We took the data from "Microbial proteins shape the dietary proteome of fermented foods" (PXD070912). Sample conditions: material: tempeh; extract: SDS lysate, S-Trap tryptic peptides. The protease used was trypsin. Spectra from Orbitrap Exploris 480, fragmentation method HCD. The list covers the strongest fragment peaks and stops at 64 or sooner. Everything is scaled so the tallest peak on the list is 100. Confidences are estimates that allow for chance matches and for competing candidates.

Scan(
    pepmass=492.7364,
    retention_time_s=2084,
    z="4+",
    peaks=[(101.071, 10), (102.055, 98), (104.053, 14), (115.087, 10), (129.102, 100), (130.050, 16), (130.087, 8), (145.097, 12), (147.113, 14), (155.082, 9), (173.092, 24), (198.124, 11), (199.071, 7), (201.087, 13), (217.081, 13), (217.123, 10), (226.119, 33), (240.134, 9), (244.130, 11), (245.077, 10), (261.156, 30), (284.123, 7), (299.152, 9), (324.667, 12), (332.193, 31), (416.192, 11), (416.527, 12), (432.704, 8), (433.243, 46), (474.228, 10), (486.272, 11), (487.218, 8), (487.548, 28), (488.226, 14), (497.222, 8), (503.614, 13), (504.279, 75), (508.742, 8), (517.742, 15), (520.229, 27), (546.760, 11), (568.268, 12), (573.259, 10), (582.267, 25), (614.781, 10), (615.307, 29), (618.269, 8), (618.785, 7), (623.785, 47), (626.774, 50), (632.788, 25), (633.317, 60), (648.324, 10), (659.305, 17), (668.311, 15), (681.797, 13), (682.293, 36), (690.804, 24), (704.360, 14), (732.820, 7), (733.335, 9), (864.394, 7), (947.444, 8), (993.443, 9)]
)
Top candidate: KEETKEMASETAEATANK
Estimated probability: 99%
Calculated monoisotopic mass: 1966.9154 Da
Explained intensity: 66%
Cleavages seen: 12 of 17
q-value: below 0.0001
Fragment matches:
ion	m/z
y1	147.113
y2	261.156
y3	332.193
y4	433.243
y4++	217.123
y5	504.279
y6	633.317
y7	704.360
y11++	546.760
b4	488.226
b8	947.444
b8++	474.228
b9++	517.742
b10++	582.267
b11++	632.788
b12++	668.311
b13++	732.820
y1-H2O	129.102
y1-NH3	130.087
y2-NH3	244.130
y5-H2O	486.272
y6-H2O	615.307
b2-H2O	240.134
b9-H2O++	508.742
b10-H2O++	573.259
b11-H2O++	623.785
b12-H2O++	659.305
int TA-CO	145.097
int TA-H2O	155.082
int TA	173.092
int SE-H2O	199.071
int AE	201.087
int SE	217.081
immonium E	102.055
immonium M	104.053